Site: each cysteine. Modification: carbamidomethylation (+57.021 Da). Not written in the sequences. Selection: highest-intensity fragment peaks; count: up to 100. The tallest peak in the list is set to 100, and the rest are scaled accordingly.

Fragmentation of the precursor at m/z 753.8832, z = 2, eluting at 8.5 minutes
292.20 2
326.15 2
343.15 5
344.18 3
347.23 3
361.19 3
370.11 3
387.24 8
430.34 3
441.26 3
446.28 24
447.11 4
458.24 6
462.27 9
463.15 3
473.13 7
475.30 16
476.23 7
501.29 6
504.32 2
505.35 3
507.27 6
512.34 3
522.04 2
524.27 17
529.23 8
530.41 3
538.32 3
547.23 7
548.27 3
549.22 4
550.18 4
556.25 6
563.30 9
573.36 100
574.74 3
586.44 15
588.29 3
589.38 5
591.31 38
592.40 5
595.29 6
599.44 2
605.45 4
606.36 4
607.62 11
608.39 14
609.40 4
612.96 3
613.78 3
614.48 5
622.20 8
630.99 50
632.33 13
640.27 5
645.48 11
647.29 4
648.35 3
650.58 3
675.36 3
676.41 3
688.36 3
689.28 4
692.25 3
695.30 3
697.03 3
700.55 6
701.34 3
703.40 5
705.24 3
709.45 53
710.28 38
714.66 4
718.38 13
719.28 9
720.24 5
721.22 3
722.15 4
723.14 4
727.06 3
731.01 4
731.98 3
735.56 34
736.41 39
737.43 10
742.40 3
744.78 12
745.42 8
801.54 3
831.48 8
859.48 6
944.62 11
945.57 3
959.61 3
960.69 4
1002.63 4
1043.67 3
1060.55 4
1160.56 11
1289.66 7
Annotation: 347.23: y3 +EKA, 547.23: y5 +AE, 703.40: y6 +R, 831.48: y7 +K, 959.61: y8 +K, 1060.55: y9 +T, 630.99: y11++ +AE, 1160.56: b10, 1289.66: b11 +E, 645.48: b11++, 709.45: b12++ +K, 458.24: y4-H2O, 529.23: y5-H2O, 586.44: y10-H2O++, 744.78: precursor-H2O++, 530.41: y5-H2O iso1
Candidate: MDAETKKRAEEKA
ID confidence: 0.99
Molecular formula: C61H107N19O23S
Theoretical neutral mass: 1505.7508 Da
Share of listed intensity explained: 24%
Bonds covered: 9 of 12
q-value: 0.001
Neutral mass: 1505.752 Da
Termini: one end was not made by the enzyme
Order not shown by the fragments: M1-D2, A3-E4, A9-E10

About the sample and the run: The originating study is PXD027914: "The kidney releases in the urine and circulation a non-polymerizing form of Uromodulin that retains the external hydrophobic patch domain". The sample originates from Homo sapiens. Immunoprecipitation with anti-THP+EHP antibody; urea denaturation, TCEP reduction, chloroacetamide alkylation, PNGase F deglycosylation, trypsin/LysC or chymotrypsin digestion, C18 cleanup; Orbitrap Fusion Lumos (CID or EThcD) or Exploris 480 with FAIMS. The sample: method: Orbitrap Fusion Lumos, chymotrypsin digest, CID. Peptides were generated by digestion with chymotrypsin. MS/MS fragmentation: CID. Fragment tolerance: 0.5 m/z.